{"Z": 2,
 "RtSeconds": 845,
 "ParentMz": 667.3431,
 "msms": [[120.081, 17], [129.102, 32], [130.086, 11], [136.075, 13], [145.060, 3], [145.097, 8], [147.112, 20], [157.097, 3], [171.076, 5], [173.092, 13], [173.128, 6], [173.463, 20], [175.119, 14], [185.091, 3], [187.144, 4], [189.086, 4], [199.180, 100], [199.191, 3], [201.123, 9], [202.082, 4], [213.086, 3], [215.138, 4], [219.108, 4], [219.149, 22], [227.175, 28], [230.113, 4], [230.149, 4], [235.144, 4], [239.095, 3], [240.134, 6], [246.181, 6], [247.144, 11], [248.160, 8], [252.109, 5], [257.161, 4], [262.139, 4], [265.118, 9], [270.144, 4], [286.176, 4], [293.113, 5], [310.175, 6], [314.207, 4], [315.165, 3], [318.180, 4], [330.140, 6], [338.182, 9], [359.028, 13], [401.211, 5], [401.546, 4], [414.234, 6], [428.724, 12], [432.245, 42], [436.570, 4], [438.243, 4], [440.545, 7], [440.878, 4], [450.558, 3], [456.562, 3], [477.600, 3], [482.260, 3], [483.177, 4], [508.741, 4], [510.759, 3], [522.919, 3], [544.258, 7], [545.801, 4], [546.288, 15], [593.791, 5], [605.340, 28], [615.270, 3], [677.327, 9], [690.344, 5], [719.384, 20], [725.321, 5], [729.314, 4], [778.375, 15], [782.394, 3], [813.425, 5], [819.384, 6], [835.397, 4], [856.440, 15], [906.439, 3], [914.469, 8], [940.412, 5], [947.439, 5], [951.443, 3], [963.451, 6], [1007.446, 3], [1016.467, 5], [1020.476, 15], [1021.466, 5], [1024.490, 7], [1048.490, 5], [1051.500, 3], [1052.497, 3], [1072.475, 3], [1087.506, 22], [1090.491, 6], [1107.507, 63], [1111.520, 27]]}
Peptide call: IISGGQTMNPSTK
How sure: 99%
PTMs: none; Formula: C55H96N16O20S; Calculated monoisotopic mass: 1332.6708 Da; Precursor error: +0.7 ppm; Backbone bonds with an ion: 10 of 12; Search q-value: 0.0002; Observed mass: 1332.672 Da
Ion assignments: y1-H2O at 129.102; y1-NH3 at 130.086; y1 at 147.112; a2 at 199.180; int(SGG) at 202.082; b2 at 227.175; y2-H2O at 230.149; y2 at 248.160; b3 at 314.207; int(ISGG) at 315.165; int(SGGQ) at 330.140; y4-H2O at 414.234; y4 at 432.245; y5 at 546.288; y6 at 677.327; y7 at 778.375; y8 at 906.439; y9 at 963.451; y10 at 1020.476; y11-NH3 at 1090.491; y11 at 1107.507

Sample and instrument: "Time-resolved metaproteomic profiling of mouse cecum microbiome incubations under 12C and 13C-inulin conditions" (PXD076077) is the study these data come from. Mouse cecal microbial communities were incubated anaerobically in diluted medium with inulin, either unlabeled or uniformly 13C-labeled, to trace substrate assimilation into proteins by proteomic stable isotope probing. Samples were taken over a 24-hour time course (0–24 h) with biological replicates and analysed by label-free metaproteomics. For digestion, trypsin was used. Acquired on Orbitrap Fusion with HCD.